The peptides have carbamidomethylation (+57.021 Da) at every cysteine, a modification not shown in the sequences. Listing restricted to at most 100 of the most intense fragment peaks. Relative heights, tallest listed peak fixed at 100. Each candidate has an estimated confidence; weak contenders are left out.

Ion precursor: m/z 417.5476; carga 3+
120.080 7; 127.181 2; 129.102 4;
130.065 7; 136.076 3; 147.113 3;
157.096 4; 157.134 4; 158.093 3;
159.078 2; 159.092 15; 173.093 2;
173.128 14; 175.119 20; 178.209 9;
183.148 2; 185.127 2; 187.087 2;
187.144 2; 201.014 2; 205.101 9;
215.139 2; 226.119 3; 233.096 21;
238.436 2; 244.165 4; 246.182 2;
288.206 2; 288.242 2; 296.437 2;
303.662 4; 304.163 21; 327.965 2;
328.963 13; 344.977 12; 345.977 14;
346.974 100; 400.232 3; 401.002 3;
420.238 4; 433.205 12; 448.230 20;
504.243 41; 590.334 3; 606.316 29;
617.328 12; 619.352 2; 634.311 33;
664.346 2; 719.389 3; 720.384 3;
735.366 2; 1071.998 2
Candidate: RAYGWLAEER (confident)
Elemental formula: C56H83N17O16
Calculated mass: 1249.6204 Da
Bonds covered: 6 of 9
Species: Trichoplusia ni
Neutral mass: 1249.621 Da
Peak annotations: 504.24 is y(4)+, 634.31 is b(5)+, 606.32 is a(5)+, 304.16 is y(2)+, 448.23 is b(4)+, 175.12 is y(1)+, 159.09 is immonium W, 617.33 is y(5)+, 433.21 is y(3)+, 420.24 is a(4)+, 158.09 is y(1)-NH3+, 136.08 is immonium Y

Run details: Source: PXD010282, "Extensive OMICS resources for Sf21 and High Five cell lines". The study's record names Spodoptera frugiperda and Trichoplusia ni. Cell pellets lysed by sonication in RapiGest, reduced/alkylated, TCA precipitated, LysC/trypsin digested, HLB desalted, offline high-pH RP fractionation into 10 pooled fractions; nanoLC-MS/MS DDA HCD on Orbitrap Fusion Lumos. Conditions of this sample: strain: High Five; material: cells; extract: tryptic peptides, high pH reversed-phase prefractionated; method: MaxQuant Andromeda peak list, HCD FTMS. The enzyme used for digestion was trypsin. Where isotope peaks gave a fragment's charge, it was converted to its singly charged m/z.